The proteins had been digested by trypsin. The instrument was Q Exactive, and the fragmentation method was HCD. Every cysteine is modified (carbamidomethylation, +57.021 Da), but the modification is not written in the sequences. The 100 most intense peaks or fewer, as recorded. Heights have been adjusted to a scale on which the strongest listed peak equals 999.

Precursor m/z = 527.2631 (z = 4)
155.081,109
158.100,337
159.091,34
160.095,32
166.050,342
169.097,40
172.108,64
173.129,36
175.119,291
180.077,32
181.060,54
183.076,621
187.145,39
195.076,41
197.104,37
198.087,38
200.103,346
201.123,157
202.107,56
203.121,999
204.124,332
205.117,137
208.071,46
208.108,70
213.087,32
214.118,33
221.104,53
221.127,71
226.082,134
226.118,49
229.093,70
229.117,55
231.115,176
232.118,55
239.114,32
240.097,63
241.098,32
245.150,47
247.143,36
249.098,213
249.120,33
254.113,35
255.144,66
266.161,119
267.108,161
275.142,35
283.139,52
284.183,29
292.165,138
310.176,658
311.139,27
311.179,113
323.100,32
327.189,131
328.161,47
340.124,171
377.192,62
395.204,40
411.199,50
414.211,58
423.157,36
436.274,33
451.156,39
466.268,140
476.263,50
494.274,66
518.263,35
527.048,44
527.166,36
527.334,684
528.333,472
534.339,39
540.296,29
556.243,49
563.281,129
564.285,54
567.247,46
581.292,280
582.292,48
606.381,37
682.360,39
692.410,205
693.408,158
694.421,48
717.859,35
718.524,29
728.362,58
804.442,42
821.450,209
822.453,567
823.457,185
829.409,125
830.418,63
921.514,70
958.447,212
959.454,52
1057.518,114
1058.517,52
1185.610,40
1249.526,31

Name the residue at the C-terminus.
K (lysine).

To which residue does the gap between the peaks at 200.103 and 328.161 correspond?
The two peaks differ by 128.058; this matches glutamine (Q), residue mass 128.059.

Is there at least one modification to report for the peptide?
Yes, specifically formylation on S14.

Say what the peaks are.
mz,ion
310.18,y2
466.27,y4
581.29,y5
728.36,y6
829.41,y7
958.45,y8
1057.52,y9
1185.61,y10
200.10,b2
328.16,b3
556.24,b5
292.17,y2-H2O
563.28,y5-H2O
183.08,b2-NH3
172.11,a2
377.19,EHK-H2O internal
395.20,EHK internal
494.27,VEHK internal
311.18,y2 iso1
564.29,y5-H2O iso1
582.29,y5 iso1
830.42,y7 iso1
959.45,y8 iso1
1058.52,y9 iso1

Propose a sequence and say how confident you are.
#1 AQQNNVEHKVETFS(fo)GVYK: 0.90

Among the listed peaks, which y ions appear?
y2, y4, y5, y6, y7, y8, y9 and y10.